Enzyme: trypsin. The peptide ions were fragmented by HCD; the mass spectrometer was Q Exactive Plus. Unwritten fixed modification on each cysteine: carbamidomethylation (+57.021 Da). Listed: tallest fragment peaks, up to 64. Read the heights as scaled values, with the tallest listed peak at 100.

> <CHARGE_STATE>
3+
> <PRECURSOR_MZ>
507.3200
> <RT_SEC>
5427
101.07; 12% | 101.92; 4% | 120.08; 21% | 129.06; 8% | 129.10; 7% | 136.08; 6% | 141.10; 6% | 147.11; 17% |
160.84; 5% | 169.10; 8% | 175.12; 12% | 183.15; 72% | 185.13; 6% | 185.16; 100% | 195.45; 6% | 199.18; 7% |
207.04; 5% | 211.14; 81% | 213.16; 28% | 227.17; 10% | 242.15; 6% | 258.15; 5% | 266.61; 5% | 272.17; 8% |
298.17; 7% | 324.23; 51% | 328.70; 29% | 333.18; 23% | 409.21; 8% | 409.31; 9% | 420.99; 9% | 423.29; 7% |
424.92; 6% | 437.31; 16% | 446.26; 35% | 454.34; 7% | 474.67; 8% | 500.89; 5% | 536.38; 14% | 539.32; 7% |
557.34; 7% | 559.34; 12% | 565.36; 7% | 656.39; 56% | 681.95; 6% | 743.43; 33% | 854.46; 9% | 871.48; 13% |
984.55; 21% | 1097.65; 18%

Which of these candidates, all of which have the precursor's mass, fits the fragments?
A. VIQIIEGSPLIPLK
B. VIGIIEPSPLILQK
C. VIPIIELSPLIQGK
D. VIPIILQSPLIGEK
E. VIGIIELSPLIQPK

D, namely VIPIILQSPLIGEK. Matched b and y fragment ions: 2 for A, 2 for B, 6 for C, 12 for D and 2 for E.

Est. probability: 99%
Fragment matches: 147.11 is y1; 333.18 is y3; 446.26 is y4; 559.34 is y5; 656.39 is y6; 328.70 is y6^2; 743.43 is y7; 871.48 is y8; 1097.65 is y10; 213.16 is b2; 423.29 is b4; 536.38 is b5; 129.10 is y1-H2O; 258.15 is y2-H2O; 854.46 is y8-NH3; 185.16 is a2; 183.15 is internal IP-CO; 199.18 is internal II-CO; 211.14 is internal IP; 227.17 is internal II; 242.15 is internal LQ; 298.17 is internal SPL; 324.23 is internal IPI; 437.31 is internal IPII; 565.36 is internal PIILQ; 101.07 is immonium Q